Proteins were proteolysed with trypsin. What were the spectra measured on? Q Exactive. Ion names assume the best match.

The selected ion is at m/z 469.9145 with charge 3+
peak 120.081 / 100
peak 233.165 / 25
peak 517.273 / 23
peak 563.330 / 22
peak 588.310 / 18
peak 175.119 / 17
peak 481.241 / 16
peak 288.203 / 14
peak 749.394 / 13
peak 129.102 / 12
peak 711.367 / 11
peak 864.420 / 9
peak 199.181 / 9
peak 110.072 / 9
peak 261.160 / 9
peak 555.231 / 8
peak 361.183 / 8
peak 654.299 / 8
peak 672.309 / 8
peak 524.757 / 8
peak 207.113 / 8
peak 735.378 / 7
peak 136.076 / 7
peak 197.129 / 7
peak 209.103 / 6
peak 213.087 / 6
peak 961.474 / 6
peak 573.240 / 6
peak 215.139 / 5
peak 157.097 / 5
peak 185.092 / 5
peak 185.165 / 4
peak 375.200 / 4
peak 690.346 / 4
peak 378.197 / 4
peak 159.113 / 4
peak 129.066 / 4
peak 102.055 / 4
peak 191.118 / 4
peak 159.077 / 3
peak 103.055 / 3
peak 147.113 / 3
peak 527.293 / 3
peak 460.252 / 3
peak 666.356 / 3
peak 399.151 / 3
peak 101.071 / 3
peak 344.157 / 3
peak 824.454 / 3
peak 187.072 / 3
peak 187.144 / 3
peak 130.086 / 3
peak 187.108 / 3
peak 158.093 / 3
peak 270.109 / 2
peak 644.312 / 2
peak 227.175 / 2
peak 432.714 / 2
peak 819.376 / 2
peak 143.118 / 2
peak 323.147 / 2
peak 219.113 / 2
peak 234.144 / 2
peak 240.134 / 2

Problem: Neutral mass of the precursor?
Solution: 1406.722 Da, obtained as 3 × (m/z − 1.00728).

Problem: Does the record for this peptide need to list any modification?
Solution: No, none to report.

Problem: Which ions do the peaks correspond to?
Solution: y1 (175.119); y4 (563.330); y6 (749.394); y6++ (375.200); y7 (864.420); y7++ (432.714); y8 (961.474); y8++ (481.241); y9++ (524.757); b2 (261.160); y1-NH3 (158.093); a2 (233.165); int SP-CO (157.097); int GE-CO (159.077); int VS-CO (159.113); int SP (185.092); int GE (187.072); int VS (187.108); int PD (213.087); int PDG (270.109); int PDGE (399.151); imm. E (102.055); imm. F (120.081); imm. Y (136.076)

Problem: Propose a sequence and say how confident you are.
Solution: FLVSPDGEPYKR
How sure: 0.99

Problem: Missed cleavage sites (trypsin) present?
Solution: The number of missed sites is 1: after K11.